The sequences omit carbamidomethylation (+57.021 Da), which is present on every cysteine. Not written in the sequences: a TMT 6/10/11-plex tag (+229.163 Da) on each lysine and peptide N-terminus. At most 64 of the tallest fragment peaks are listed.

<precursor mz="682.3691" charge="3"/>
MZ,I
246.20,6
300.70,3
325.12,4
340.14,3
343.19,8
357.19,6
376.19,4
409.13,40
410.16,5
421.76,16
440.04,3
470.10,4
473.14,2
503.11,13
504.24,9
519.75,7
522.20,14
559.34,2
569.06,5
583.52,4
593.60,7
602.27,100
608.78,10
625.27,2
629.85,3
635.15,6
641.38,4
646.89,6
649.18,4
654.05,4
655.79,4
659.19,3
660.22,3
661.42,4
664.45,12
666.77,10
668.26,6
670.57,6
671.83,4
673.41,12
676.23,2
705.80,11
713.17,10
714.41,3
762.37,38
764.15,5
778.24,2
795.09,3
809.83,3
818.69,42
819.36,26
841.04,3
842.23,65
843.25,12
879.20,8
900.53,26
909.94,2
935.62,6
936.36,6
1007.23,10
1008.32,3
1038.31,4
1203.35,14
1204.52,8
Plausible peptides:
1. LCPLEPVQDELLYAR (confidence 99%)
Molecular formula: C89[13C]4H150N21[15N]O27S | Monoisotopic mass: 2044.0866 Da | Mass error: -0.6 ppm | Bonds covered: 11 of 14 | Organism: Mus musculus | Order not shown by the fragments: P3-L4, P6-V7, A14-R15
Peak assignments:
| m/z | ion |
|---|---|
| 409.13 | y3+ |
| 522.20 | y4+ |
| 635.15 | y5+ |
| 764.15 | y6+ |
| 879.20 | y7+ |
| 440.04 | y7++ |
| 1007.23 | y8+ |
| 1203.35 | y10+ |
| 602.27 | y10++ |
| 666.77 | y11++ |
| 343.19 | b1+ |
| 503.11 | b2+ |
| 713.17 | b4+ |
| 842.23 | b5+ |
| 421.76 | b5++ |
| 1038.31 | b7+ |
| 519.75 | b7++ |
| 641.38 | b9++ |
| 705.80 | b10++ |
| 762.37 | b11++ |
| 818.69 | b12++ |
| 900.53 | b13++ |
| 410.16 | y3+ isotope |
| 843.25 | b5+ isotope |
| 1008.32 | y8+ isotope |
| 1204.52 | y10+ isotope |

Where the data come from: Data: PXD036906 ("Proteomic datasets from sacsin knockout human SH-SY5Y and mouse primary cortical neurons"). Species: Mus musculus. Enzymatic digestion was performed using trypsin. Fragment ions were generated by CID. Fragment m/z values are accurate only to about 0.5.